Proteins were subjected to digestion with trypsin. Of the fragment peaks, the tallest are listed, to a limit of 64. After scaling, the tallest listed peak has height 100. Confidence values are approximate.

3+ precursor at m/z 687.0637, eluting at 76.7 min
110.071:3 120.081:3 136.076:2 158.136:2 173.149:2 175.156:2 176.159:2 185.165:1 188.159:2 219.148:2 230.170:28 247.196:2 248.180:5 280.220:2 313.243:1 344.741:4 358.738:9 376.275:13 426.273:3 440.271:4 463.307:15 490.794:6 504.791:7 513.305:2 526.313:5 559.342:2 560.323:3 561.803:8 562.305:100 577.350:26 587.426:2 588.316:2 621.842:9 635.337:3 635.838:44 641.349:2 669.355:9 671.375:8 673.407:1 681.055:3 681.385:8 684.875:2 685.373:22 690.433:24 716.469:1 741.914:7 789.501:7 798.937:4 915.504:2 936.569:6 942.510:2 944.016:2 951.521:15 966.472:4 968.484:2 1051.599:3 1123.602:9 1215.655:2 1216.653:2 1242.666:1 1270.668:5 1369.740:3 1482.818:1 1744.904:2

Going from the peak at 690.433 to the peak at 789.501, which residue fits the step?
Difference 99.068, in line with valine (V) (residue mass 99.068).

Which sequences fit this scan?
(+229.16)-K(+229.16)EYEDFVLNSK(+229.16) - 99%

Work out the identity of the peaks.
120.081,immonium F
136.076,immonium Y
230.170,intact tag
358.738,b(2)^2
376.275,y(1)
440.271,b(3)^2
463.307,y(2)
504.791,b(4)^2
559.342,y(3)-18
560.323,y(3)-17
562.305,b(5)^2
577.350,y(3)
587.426,b(1)
635.838,b(6)^2
673.407,y(4)-17
681.055,parent-18^3
681.385,parent-17^3
685.373,b(7)^2
690.433,y(4)
716.469,b(2)
741.914,b(8)^2
789.501,y(5)
798.937,b(9)^2
936.569,y(6)
1051.599,y(7)
1123.602,b(5)
1270.668,b(6)
1369.740,b(7)
1482.818,b(8)

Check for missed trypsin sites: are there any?
Missed after K1; count 1.